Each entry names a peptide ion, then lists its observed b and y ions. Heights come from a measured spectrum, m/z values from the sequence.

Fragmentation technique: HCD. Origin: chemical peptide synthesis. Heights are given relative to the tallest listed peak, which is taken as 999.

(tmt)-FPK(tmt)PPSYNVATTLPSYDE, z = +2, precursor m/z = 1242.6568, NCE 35
mz: 148.060 y: 42 ann: y1
mz: 263.087 y: 231 ann: y2
mz: 377.239 y: 631 ann: b1
mz: 426.151 y: 158 ann: y3
mz: 474.291 y: 32 ann: b2
mz: 513.183 y: 53 ann: y4
mz: 610.235 y: 789 ann: y5
mz: 723.320 y: 95 ann: y6
mz: 744.934 y: 999 ann: b9^2
mz: 780.453 y: 999 ann: b10^2
mz: 830.977 y: 505 ann: b11^2
mz: 831.549 y: 568 ann: b3
mz: 881.501 y: 158 ann: b12^2
mz: 928.602 y: 21 ann: b4
mz: 938.043 y: 21 ann: b13^2
mz: 1275.750 y: 32 ann: b7
mz: 1389.793 y: 63 ann: b8
mz: 1488.861 y: 32 ann: b9
mz: 1559.899 y: 32 ann: b10

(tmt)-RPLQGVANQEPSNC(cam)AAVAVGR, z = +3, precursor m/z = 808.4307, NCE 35
mz: 175.119 y: 100 ann: y1
mz: 232.140 y: 100 ann: y2
mz: 298.708 y: 10 ann: b3^2
mz: 331.209 y: 60 ann: y3
mz: 362.737 y: 30 ann: b4^2
mz: 386.271 y: 120 ann: b1
mz: 391.248 y: 110 ann: b5^2
mz: 402.246 y: 190 ann: y4
mz: 440.782 y: 130 ann: b6^2
mz: 476.301 y: 140 ann: b7^2
mz: 501.314 y: 120 ann: y5
mz: 533.322 y: 300 ann: b8^2
mz: 551.277 y: 90 ann: y11^2
mz: 572.352 y: 190 ann: y6
mz: 596.408 y: 20 ann: b3
mz: 597.351 y: 410 ann: b9^2
mz: 643.389 y: 200 ann: y7
mz: 661.873 y: 450 ann: b10^2
mz: 710.399 y: 30 ann: b11^2
mz: 724.467 y: 30 ann: b4
mz: 753.915 y: 20 ann: b12^2
mz: 781.488 y: 60 ann: b5
mz: 803.419 y: 250 ann: y8
mz: 810.936 y: 30 ann: b13^2
mz: 880.557 y: 80 ann: b6
mz: 890.952 y: 30 ann: b14^2
mz: 917.462 y: 150 ann: y9
mz: 926.470 y: 20 ann: b15^2
mz: 951.594 y: 90 ann: b7
mz: 961.989 y: 40 ann: b16^2
mz: 1004.494 y: 230 ann: y10
mz: 1065.637 y: 180 ann: b8
mz: 1101.547 y: 999 ann: y11
mz: 1125.087 y: 20 ann: b20^2
mz: 1193.695 y: 50 ann: b9
mz: 1230.590 y: 110 ann: y12
mz: 1322.738 y: 160 ann: b10
mz: 1358.648 y: 30 ann: y13
mz: 1472.691 y: 20 ann: y14
mz: 1543.728 y: 20 ann: y15

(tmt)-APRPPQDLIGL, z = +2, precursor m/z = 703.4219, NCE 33
mz: 132.102 y: 20 ann: y1
mz: 189.123 y: 50 ann: y2
mz: 301.207 y: 190 ann: b1
mz: 302.207 y: 40 ann: y3
mz: 374.737 y: 20 ann: b5^2
mz: 438.766 y: 30 ann: b6^2
mz: 496.280 y: 999 ann: b7^2
mz: 552.822 y: 310 ann: b8^2
mz: 553.322 y: 120 ann: y10^2
mz: 554.361 y: 60 ann: b3
mz: 609.364 y: 509 ann: b9^2
mz: 637.875 y: 190 ann: b10^2
mz: 852.483 y: 50 ann: y8
mz: 991.552 y: 30 ann: b7
mz: 1104.636 y: 30 ann: b8
mz: 1105.636 y: 110 ann: y10
mz: 1217.720 y: 10 ann: b9

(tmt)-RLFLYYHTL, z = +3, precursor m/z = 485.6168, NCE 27
mz: 132.102 y: 50 ann: y1
mz: 193.639 y: 20 ann: b1^2
mz: 233.150 y: 370 ann: y2
mz: 250.181 y: 10 ann: b2^2
mz: 370.208 y: 20 ann: y3
mz: 380.258 y: 20 ann: b4^2
mz: 461.789 y: 190 ann: b5^2
mz: 543.321 y: 999 ann: b6^2
mz: 611.850 y: 669 ann: b7^2
mz: 662.374 y: 40 ann: b8^2
mz: 696.335 y: 20 ann: y5
mz: 922.571 y: 40 ann: b5
mz: 1085.635 y: 110 ann: b6

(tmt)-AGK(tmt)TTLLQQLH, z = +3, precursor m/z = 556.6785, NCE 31
mz: 156.077 y: 999 ann: y1
mz: 269.161 y: 180 ann: y2
mz: 301.207 y: 10 ann: b1
mz: 358.247 y: 10 ann: b3^2
mz: 397.219 y: 20 ann: y3
mz: 408.771 y: 10 ann: b4^2
mz: 459.295 y: 70 ann: b5^2
mz: 515.837 y: 310 ann: b6^2
mz: 572.379 y: 270 ann: b7^2
mz: 636.408 y: 290 ann: b8^2
mz: 700.437 y: 440 ann: b9^2
mz: 756.979 y: 210 ann: b10^2

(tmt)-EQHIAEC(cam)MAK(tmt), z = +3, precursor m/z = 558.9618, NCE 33
mz: 312.669 y: 969 ann: b3^2
mz: 359.213 y: 80 ann: b1
mz: 369.211 y: 400 ann: b4^2
mz: 376.276 y: 360 ann: y1
mz: 404.729 y: 460 ann: b5^2
mz: 447.313 y: 649 ann: y2
mz: 469.251 y: 330 ann: b6^2
mz: 487.271 y: 290 ann: b2
mz: 549.266 y: 290 ann: b7^2
mz: 578.353 y: 400 ann: y3
mz: 614.786 y: 40 ann: b8^2
mz: 624.330 y: 999 ann: b3
mz: 737.414 y: 150 ann: b4
mz: 738.384 y: 410 ann: y4
mz: 808.451 y: 70 ann: b5
mz: 867.427 y: 380 ann: y5
mz: 937.494 y: 60 ann: b6
mz: 938.464 y: 440 ann: y6

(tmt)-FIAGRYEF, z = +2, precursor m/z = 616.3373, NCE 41
mz: 166.086 y: 354 ann: y1
mz: 295.129 y: 64 ann: y2
mz: 377.239 y: 983 ann: b1
mz: 387.745 y: 403 ann: b5^2
mz: 469.276 y: 48 ann: b6^2
mz: 490.323 y: 999 ann: b2
mz: 533.798 y: 81 ann: b7^2
mz: 561.360 y: 806 ann: b3
mz: 614.293 y: 113 ann: y4
mz: 618.381 y: 532 ann: b4
mz: 671.315 y: 145 ann: y5
mz: 742.352 y: 435 ann: y6
mz: 855.436 y: 709 ann: y7

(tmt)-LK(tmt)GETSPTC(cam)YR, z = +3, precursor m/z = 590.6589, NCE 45
mz: 175.119 y: 999 ann: y1
mz: 338.182 y: 170 ann: y2
mz: 343.254 y: 260 ann: b1
mz: 350.760 y: 100 ann: b2^2
mz: 379.270 y: 70 ann: b3^2
mz: 443.792 y: 330 ann: b4^2
mz: 494.316 y: 300 ann: b5^2
mz: 498.213 y: 100 ann: y3
mz: 537.832 y: 420 ann: b6^2
mz: 599.261 y: 90 ann: y4
mz: 636.882 y: 70 ann: b8^2
mz: 696.313 y: 270 ann: y5
mz: 714.361 y: 70 ann: y10^2
mz: 783.345 y: 170 ann: y6
mz: 884.393 y: 200 ann: y7
mz: 987.624 y: 40 ann: b5
mz: 1013.436 y: 50 ann: y8
mz: 1070.457 y: 180 ann: y9
mz: 1074.656 y: 40 ann: b6

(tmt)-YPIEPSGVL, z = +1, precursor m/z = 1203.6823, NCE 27
mz: 393.234 y: 430 ann: b1
mz: 472.277 y: 250 ann: y5
mz: 490.286 y: 30 ann: b2
mz: 601.319 y: 40 ann: y6
mz: 603.370 y: 200 ann: b3
mz: 732.413 y: 999 ann: b4
mz: 811.456 y: 470 ann: y8
mz: 829.466 y: 30 ann: b5
mz: 916.498 y: 60 ann: b6
mz: 973.519 y: 60 ann: b7
mz: 1072.588 y: 220 ann: b8

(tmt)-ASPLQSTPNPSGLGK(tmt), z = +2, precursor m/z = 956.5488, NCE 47
mz: 301.207 y: 959 ann: b1
mz: 376.276 y: 220 ann: y1
mz: 388.239 y: 999 ann: b2
mz: 433.297 y: 480 ann: y2
mz: 485.292 y: 60 ann: b3
mz: 546.381 y: 100 ann: y3
mz: 598.376 y: 250 ann: b4
mz: 603.403 y: 160 ann: y4
mz: 690.435 y: 90 ann: y5
mz: 726.435 y: 190 ann: b5
mz: 787.488 y: 270 ann: y6
mz: 813.467 y: 80 ann: b6
mz: 901.530 y: 30 ann: y7
mz: 914.514 y: 20 ann: b7
mz: 998.583 y: 50 ann: y8
mz: 1125.610 y: 10 ann: b9

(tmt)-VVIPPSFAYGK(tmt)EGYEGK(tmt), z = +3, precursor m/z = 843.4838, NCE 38
mz: 329.239 y: 539 ann: b1
mz: 376.276 y: 80 ann: y1
mz: 428.307 y: 999 ann: b2
mz: 433.297 y: 150 ann: y2
mz: 541.391 y: 699 ann: b3
mz: 562.340 y: 50 ann: y3
mz: 634.866 y: 30 ann: y7^2
mz: 663.377 y: 100 ann: y8^2
mz: 725.403 y: 20 ann: y4
mz: 744.909 y: 50 ann: y9^2
mz: 780.427 y: 50 ann: y10^2
mz: 782.425 y: 100 ann: y5
mz: 809.492 y: 20 ann: b11^2
mz: 853.961 y: 40 ann: y11^2
mz: 897.477 y: 40 ann: y12^2
mz: 911.467 y: 60 ann: y6
mz: 946.004 y: 170 ann: y13^2
mz: 969.597 y: 10 ann: b7
mz: 994.530 y: 599 ann: y14^2
mz: 1040.634 y: 20 ann: b8
mz: 1051.072 y: 30 ann: y15^2
mz: 1325.747 y: 20 ann: y8

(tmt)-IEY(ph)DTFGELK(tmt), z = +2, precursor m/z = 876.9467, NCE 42
mz: 343.254 y: 579 ann: b1
mz: 376.276 y: 999 ann: y1
mz: 472.297 y: 539 ann: b2
mz: 489.360 y: 529 ann: y2
mz: 618.402 y: 130 ann: y3
mz: 675.424 y: 290 ann: y4
mz: 715.327 y: 90 ann: b3
mz: 822.492 y: 120 ann: y5
mz: 830.353 y: 390 ann: b4
mz: 923.540 y: 130 ann: y6
mz: 931.401 y: 70 ann: b5
mz: 1038.567 y: 40 ann: y7
mz: 1078.470 y: 50 ann: b6
mz: 1135.491 y: 70 ann: b7
mz: 1264.534 y: 70 ann: b8

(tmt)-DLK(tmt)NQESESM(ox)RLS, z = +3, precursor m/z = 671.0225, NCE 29
mz: 345.197 y: 749 ann: b1
mz: 465.295 y: 250 ann: b4^2
mz: 529.324 y: 500 ann: b5^2
mz: 593.845 y: 999 ann: b6^2
mz: 637.361 y: 500 ann: b7^2
mz: 701.883 y: 749 ann: b8^2
mz: 745.399 y: 250 ann: b9^2
mz: 896.967 y: 500 ann: b11^2

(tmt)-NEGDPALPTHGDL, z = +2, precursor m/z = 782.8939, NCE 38
mz: 344.213 y: 70 ann: b1
mz: 441.209 y: 290 ann: y4
mz: 473.256 y: 80 ann: b2
mz: 530.277 y: 50 ann: b3
mz: 542.257 y: 50 ann: y5
mz: 631.322 y: 10 ann: b10^2
mz: 639.310 y: 220 ann: y6
mz: 645.304 y: 999 ann: b4
mz: 717.347 y: 20 ann: b12^2
mz: 742.357 y: 60 ann: b5
mz: 752.394 y: 30 ann: y7
mz: 813.394 y: 500 ann: b6
mz: 920.484 y: 50 ann: y9
mz: 926.478 y: 330 ann: b7
mz: 1023.531 y: 10 ann: b8
mz: 1124.578 y: 40 ann: b9